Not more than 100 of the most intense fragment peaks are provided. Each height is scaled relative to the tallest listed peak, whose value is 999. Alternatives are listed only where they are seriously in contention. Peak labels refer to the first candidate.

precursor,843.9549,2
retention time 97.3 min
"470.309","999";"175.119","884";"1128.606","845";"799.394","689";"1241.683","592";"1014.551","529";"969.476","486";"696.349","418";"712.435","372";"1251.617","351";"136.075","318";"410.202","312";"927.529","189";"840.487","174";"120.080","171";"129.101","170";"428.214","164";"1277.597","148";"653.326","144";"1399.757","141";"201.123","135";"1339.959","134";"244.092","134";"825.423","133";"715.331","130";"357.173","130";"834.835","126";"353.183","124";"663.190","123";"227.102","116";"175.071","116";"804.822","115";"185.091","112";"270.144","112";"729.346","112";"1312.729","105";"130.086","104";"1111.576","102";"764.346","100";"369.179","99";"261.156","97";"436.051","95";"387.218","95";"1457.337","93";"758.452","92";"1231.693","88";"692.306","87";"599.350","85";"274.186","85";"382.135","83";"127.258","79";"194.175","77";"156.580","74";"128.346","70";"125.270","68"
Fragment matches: y_1 at 175.12, y_2 at 274.19, y_4 at 470.31, y_5 at 599.35, y_6 at 712.44, y_7 at 840.49, y_8 at 927.53, y_9 at 1014.55, y_10 at 1128.61, y_11 at 1241.68, y_12 at 1312.73, y_13 at 1399.76, b_2 at 175.07, y_10-NH3 at 1111.58, b_3-H2O at 270.14, b_4-H2O at 357.17, b_5-H2O at 428.21, internal SI at 201.12, internal EP at 227.10
Interpretation: SSISALNSSQLEPVVR
Probability: 0.99
Mods: none
Chemical formula: C71H123N21O26
Calculated mass: 1685.8948 Da
Precursor mass error: +0.3 ppm
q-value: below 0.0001
Protein match: Dedicator of cytokinesis protein 7 (Dock7, Q8R1A4)
Location: 772-787
Species: Mus musculus
Order not shown by the fragments: P13-V14

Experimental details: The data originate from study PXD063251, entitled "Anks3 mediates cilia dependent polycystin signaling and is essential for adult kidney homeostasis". Organism(s): Mus musculus. Enzyme: trypsin. The instrument was Q Exactive Plus.